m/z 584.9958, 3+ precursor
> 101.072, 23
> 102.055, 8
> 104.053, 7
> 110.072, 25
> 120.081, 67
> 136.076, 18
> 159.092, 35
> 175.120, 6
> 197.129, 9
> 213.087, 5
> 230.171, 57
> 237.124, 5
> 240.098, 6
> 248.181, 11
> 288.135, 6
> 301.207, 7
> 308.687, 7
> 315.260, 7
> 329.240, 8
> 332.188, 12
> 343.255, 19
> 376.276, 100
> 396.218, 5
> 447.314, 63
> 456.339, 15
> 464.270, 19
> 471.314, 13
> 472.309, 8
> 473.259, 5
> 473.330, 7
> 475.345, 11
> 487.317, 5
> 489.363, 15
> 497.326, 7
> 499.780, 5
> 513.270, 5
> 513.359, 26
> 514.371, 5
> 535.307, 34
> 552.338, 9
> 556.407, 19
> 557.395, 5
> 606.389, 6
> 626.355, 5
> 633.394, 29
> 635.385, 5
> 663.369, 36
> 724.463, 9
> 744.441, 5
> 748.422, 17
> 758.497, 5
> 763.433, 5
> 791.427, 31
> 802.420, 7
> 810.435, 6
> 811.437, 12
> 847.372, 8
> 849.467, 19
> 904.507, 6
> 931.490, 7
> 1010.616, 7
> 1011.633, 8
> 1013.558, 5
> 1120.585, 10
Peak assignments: y1 +K[TMT6plex] 376.276, y2 +A 447.314, y3 +W 633.394, y4 +D 748.422, y5 +T 849.467, b1 +[TMT6plex]-A 301.207, b2 +Y 464.270, b3 +A 535.307, b4 +Q 663.369, b5 +Q 791.427, b6 +L 904.507, b8 +TD 1120.585, y3-17^2 308.687, a5 763.433, Q immonium 101.072, Y immonium 136.076, W immonium 159.092, tag ion 230.171
What it could be: {"[TMT6plex]-AYAQQLTDWAK[TMT6plex]": "firm, 99%"}
Mods: a TMT 6/10/11-plex tag on the N-terminus and a TMT 6/10/11-plex tag on K11
Monoisotopic mass: 1751.9612 Da
Explained intensity: 53%
Bonds covered: 10 of 10
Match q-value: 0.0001

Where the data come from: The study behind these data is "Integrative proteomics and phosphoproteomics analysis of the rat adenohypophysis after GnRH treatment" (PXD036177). The specimen is from Rattus norvegicus. Sample conditions: material: adenohypophysis; multiplexed conditions: negative control and GnRH (gonadorelin) treated. Protease used: trypsin. Peptides were fragmented with HCD and the spectra were recorded on Q Exactive HF.